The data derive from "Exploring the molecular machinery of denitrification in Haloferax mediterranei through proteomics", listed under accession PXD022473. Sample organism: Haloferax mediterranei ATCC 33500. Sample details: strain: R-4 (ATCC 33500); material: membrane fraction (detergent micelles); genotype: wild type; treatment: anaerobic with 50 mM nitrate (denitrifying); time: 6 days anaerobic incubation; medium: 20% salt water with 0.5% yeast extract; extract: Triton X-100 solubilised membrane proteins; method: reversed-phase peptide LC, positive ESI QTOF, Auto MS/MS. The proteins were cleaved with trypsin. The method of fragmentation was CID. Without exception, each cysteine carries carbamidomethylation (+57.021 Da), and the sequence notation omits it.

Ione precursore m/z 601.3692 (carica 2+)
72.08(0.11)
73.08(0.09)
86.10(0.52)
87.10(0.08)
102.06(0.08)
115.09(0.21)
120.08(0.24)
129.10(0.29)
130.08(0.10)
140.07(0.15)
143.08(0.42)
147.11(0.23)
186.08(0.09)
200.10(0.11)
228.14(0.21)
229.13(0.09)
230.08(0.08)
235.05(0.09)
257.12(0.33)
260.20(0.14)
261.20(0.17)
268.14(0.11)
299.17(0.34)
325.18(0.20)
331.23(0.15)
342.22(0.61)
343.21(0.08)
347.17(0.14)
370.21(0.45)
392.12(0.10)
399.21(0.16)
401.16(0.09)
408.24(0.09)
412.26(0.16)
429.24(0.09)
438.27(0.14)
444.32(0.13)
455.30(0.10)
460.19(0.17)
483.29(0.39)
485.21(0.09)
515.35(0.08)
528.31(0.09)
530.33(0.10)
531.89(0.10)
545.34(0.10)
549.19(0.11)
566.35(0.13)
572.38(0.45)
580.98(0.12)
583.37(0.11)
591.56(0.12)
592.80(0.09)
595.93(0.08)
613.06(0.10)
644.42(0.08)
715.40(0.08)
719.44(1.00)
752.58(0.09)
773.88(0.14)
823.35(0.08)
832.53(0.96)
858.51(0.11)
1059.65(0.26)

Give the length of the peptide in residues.
The peptide has 13 residues.

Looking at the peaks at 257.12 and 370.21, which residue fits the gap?
Between the peaks lies a gap of 113.09, matching leucine or isoleucine (L/I), for which the residue mass is 113.08.

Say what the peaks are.
147.11  y1
260.20  y2
331.23  y3
444.32  y4
515.35  y5
572.38  y6
719.44  y7
832.53  y8
1059.65  y11
530.33  y11^2
143.08  b2
257.12  b4
370.21  b5
483.29  b6
129.10  y1-H2O
115.09  a2
229.13  a4
342.22  a5
299.17  internal AGGL
86.10  imm(L/I)
120.08  imm(F)
87.10  imm(L/I) iso1

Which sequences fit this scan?
AAGGLLFGALALK
Probability: 0.99
Alternative assignments: nothing close

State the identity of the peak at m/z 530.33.
Identity of m/z 530.33: y11^2 - the last 11 residues (GGLLFGALALK), charge 2+.

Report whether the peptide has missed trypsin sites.
It has none.